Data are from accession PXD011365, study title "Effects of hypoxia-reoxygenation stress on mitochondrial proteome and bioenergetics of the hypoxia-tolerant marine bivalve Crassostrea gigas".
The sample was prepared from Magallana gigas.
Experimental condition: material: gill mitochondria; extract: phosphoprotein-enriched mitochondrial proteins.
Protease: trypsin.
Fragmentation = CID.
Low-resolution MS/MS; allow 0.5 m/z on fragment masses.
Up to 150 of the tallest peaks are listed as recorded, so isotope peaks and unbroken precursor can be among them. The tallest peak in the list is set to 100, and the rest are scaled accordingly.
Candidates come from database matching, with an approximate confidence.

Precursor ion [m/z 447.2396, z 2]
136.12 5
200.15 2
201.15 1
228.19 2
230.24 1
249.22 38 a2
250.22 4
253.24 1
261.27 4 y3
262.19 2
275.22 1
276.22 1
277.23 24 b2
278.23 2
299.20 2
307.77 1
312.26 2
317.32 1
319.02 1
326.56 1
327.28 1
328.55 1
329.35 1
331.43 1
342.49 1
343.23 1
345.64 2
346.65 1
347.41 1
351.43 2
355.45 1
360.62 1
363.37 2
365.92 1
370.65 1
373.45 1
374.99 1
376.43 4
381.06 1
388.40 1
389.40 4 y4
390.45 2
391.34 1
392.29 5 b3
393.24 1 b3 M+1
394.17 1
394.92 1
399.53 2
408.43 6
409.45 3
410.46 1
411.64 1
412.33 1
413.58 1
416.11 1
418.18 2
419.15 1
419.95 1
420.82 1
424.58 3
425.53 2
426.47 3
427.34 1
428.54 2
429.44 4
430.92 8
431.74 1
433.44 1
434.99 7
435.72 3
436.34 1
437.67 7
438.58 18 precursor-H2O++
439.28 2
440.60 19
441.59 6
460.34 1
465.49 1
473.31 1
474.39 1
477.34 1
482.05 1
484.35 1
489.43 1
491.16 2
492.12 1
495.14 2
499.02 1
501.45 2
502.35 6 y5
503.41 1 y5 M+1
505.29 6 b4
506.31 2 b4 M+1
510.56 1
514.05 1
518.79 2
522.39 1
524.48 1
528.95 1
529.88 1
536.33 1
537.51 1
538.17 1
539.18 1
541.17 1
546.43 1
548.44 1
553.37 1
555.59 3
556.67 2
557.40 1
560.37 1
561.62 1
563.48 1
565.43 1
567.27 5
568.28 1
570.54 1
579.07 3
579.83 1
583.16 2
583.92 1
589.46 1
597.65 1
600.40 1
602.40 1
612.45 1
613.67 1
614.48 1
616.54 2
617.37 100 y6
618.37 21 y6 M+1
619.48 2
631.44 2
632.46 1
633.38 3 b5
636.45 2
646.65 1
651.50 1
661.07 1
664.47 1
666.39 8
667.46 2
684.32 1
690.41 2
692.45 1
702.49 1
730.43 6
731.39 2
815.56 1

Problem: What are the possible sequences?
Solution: YLDLQGGK
How sure: very high

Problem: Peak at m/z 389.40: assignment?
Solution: Ion y4 is the peak at m/z 389.40: the last 4 residues (QGGK), charge 1+.

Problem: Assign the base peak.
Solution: The peak at m/z 617.37 comes from y6, that is, the last 6 residues (DLQGGK), charge 1+.